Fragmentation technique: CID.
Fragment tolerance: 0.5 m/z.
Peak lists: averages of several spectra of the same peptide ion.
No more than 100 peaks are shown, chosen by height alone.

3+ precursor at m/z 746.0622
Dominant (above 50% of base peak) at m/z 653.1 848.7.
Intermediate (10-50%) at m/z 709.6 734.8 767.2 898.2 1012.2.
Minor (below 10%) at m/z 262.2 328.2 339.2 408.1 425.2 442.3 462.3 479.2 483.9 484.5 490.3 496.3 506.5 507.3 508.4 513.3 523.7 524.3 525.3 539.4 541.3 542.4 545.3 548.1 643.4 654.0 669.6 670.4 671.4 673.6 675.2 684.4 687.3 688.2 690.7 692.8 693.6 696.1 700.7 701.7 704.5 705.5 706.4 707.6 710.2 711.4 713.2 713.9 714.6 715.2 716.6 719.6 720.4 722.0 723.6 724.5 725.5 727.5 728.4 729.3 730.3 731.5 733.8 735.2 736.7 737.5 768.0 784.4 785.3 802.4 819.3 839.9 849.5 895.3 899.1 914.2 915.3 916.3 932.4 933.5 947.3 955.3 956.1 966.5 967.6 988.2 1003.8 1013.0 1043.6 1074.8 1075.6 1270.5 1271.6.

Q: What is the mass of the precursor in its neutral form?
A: 2235.165 Da = 3 × (m/z − 1.00728).

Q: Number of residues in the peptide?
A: 20 amino acid residues.

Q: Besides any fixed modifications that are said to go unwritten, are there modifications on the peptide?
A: Negative.

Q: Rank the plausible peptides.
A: VNNNVYDIPLQPPVKPGESR
Match probability: 0.99

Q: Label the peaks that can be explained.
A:
  425.2 b4-NH3
  442.3 b4
  483.9 y9(2+)
  524.3 b5-NH3
  525.3 b5-NH3+i
  541.3 b5
  542.4 b5+i
  653.1 y12(2+)
  687.3 b6-NH3
  688.2 b6-NH3+i
  704.5 b6
  709.6 y13(2+)
  713.2 y19(3+)
  767.2 y14(2+)
  848.7 y15(2+)
  898.2 y16(2+)
  932.4 b8
  933.5 b8+i
  955.3 y17(2+)
  966.5 y9
  967.6 y9+i
  1012.2 y18(2+)

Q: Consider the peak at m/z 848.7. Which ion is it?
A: The ion observed at m/z 848.7 is y15(2+). It represents the last 15 residues (YDIPLQPPVKPGESR), charge 2+.

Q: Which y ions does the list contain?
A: y9, y12, y13, y14, y15, y16, y17, y18 and y19.